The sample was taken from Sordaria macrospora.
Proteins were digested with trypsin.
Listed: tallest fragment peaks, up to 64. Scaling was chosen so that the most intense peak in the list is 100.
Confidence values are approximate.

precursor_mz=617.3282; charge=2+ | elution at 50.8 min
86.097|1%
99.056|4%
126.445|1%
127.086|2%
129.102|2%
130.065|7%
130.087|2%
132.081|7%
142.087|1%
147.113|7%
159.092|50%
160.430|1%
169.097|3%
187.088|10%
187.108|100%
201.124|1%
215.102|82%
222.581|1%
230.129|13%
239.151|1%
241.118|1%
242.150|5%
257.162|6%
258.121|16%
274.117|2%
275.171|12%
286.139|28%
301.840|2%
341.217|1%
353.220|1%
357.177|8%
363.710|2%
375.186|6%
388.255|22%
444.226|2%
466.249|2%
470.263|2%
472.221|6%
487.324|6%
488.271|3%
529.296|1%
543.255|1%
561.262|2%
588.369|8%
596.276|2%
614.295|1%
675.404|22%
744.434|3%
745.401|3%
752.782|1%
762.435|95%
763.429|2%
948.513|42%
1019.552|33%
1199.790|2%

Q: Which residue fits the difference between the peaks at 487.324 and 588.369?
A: The observed gap, 101.045, agrees with the residue mass of threonine (T), 101.048.

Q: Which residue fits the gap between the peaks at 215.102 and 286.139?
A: The gap amounts to 71.037; the matching residue is alanine (A) at residue mass 71.037.

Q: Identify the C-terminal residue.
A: The residue is lysine (K).

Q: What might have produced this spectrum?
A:
1. DVAWSSTVLQK: high, 99%

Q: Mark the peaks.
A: 187.108 a(2) | 762.435 y(7) | 215.102 b(2) | 159.092 Imm-W | 948.513 y(8) | 1019.552 y(9) | 286.139 b(3) | 388.255 y(3) | 675.404 y(6) | 258.121 int(AW) | 230.129 int(AW-CO) | 275.171 y(2) | 588.369 y(5) | 147.113 y(1) | 257.162 y(2)-H2O | 375.186 int(SSTV) | 472.221 b(4) | 487.324 y(4) | 242.150 int(LQ) | 745.401 y(7)-NH3 | 444.226 a(4) | 274.117 int(WS) | 129.102 y(1)-H2O | 130.087 y(1)-NH3 | 466.249 y(8)-NH3²⁺ | 341.217 int(VLQ) | 86.097 Imm-L/I | 201.124 int(TV)

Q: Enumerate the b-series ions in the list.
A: b2, b3 and b4.

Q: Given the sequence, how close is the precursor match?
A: Expected m/z 617.3273; deviation +1.4 ppm.

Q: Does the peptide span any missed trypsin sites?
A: Zero missed sites.

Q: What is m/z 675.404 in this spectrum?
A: The signal at m/z 675.404 corresponds to y(6), namely the last 6 residues (STVLQK), charge 1+.